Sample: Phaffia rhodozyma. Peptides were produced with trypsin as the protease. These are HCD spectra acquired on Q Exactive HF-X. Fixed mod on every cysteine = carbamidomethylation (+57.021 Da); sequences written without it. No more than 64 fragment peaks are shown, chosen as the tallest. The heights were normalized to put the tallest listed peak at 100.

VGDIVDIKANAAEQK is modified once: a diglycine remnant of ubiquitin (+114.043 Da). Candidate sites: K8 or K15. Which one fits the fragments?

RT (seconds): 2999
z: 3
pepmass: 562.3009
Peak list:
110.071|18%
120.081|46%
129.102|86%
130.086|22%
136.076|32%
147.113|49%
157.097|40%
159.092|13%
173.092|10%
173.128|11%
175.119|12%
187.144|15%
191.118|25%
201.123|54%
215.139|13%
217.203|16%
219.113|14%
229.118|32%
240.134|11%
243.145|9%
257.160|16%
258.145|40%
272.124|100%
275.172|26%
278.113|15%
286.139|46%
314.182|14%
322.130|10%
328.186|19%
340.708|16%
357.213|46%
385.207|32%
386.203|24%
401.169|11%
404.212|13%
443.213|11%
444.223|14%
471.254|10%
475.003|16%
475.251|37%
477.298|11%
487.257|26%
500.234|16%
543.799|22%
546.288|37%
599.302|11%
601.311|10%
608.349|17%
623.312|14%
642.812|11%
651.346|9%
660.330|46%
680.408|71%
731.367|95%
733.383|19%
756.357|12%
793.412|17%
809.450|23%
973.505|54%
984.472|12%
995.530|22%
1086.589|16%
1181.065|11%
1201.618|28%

K8 carries the modification: VGDIVDIK[GG]ANAAEQK. Take y1 at 147.113, y4 at 475.251 and y7 at 731.367: this evidence fits K8 and not K15.

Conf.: 99%
Identified fragments: y1 (147.11); y2 (275.17); y3 (404.21); y4 (475.25); y5 (546.29); y6 (660.33); y7 (731.37); y8 (973.51); y8^2+ (487.26); y9 (1086.59); y9^2+ (543.80); y10 (1201.62); y10^2+ (601.31); y14^2+ (793.41); b2 (157.10); b3 (272.12); b4 (385.21); b6 (599.30); y1-NH3 (130.09); y2-H2O (257.16); y2-NH3 (258.15); y3-H2O (386.20); a2 (129.10); a4 (357.21); internal DI-CO (201.12); internal DI (229.12); internal GDI (286.14); internal K[GG]A (314.18); internal DIV (328.19); internal DIVD (443.21); internal DIK[GG] (471.25)